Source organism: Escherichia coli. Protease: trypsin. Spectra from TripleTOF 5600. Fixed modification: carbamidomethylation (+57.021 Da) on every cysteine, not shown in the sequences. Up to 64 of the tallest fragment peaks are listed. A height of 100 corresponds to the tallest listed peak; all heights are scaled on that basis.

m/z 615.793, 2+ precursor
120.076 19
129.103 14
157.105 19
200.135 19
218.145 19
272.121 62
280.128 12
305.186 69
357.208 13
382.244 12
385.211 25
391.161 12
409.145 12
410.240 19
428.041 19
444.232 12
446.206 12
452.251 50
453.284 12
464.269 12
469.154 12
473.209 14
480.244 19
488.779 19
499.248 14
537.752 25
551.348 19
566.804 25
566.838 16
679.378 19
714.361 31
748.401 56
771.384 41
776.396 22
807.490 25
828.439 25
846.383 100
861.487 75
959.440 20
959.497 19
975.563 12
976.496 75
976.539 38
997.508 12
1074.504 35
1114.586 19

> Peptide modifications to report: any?
Yes, the peptide is modified: phosphorylation on S5.

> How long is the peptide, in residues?
Residues: 11.

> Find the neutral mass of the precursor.
1229.571 Da = 2 × (m/z − 1.00728).

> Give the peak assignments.
129.103 is a2, 272.121 is b3, 305.186 is y3, 385.211 is b4, 452.251 is y4, 480.244 is y8^2, 537.752 is y9^2, 566.804 is p-H3PO4^2, 679.378 is y6, 748.401 is y7-H3PO4, 828.439 is b8-H3PO4, 846.383 is y7, 861.487 is y8-H3PO4, 976.496 is y9-H3PO4, 1074.504 is y9

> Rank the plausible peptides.
GVDIS(+79.97)QVFSAK
Probability correct: 99%

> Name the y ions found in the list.
y3, y4, y6, y7, y8 and y9.